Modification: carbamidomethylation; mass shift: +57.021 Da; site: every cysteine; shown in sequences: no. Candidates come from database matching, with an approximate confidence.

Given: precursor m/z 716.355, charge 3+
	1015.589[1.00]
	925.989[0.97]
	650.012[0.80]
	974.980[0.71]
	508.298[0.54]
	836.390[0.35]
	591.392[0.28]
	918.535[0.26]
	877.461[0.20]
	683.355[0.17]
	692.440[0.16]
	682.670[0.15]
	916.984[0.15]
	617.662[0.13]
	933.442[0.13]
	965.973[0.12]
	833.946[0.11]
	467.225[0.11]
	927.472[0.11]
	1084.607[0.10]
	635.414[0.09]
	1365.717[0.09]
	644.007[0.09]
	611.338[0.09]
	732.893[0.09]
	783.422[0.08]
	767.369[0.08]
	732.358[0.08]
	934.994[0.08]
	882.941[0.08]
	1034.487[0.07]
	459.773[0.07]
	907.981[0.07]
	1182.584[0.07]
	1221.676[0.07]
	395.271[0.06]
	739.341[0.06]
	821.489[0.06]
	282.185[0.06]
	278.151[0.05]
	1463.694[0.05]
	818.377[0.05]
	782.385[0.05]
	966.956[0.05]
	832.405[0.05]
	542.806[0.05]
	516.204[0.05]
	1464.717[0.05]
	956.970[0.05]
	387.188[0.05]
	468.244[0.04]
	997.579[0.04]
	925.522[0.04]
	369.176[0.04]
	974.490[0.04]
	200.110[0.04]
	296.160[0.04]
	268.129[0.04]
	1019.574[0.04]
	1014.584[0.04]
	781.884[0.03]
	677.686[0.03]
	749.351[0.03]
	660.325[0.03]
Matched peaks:
282.19,y(2) +TR[Label:13C(6)]
395.27,y(3) +L
591.39,y(5) +PV
692.44,y(6) +T
821.49,y(7) +E
918.54,y(8) +P
459.77,y(8)^2
1015.59,y(9) +P
508.30,y(9)^2
1182.58,y(10) +S[Phospho]
660.33,y(11)^2 +H
1463.69,y(13) +GS
732.36,y(13)^2
781.88,y(14)^2 +V
832.41,y(15)^2 +T
882.94,y(16)^2 +T
974.98,y(18)^2 +PS
682.67,y(19)^3 +P
296.16,b(3) +TPP
933.44,b(18)^2
997.58,y(9)-H2O
1084.61,y(10)-H3PO4
542.81,y(10)-H3PO4^2
1221.68,y(11)-H3PO4
611.34,y(11)-H3PO4^2
1365.72,y(13)-H3PO4
683.36,y(13)-H3PO4^2
732.89,y(14)-H3PO4^2
783.42,y(15)-H3PO4^2
833.95,y(16)-H3PO4^2
877.46,y(17)-H3PO4^2
925.99,y(18)-H3PO4^2
965.97,y(18)-H2O^2
278.15,b(3)-H2O
1034.49,b(11)-H3PO4
387.19,internal PSTT
782.39,y(14)^2 13C
Possible peptides:
1. TPPSTTVGSHS[Phospho]PPETPVLTR[Label:13C(6)] (near certain, 99%)
PTMs: phosphorylation on S11 and a heavy SILAC label on R20
Elemental formula: C83[13C]6H146N25O34P
Calculated monoisotopic mass: 2146.0403 Da
Intensity explained: 70%
Protein: MYND-type zinc finger-containing chromatin reader ZMYND8 (ZMYND8, Q9ULU4)
Protein's organism: Homo sapiens

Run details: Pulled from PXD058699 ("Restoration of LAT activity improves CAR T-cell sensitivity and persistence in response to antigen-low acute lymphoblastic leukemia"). Sample from Homo sapiens. Experimental condition: strain: Jurkat (CD22BBz CAR clone) co-incubated with NALM6; material: cells; time: 15 min co-incubation; extract: phosphopeptides (TiO2 and Fe-NTA enrichment); fraction: high pH fraction 5. Proteins were cut into peptides with trypsin. The measurements used Q Exactive HF-X as the mass spectrometer and HCD for fragmentation.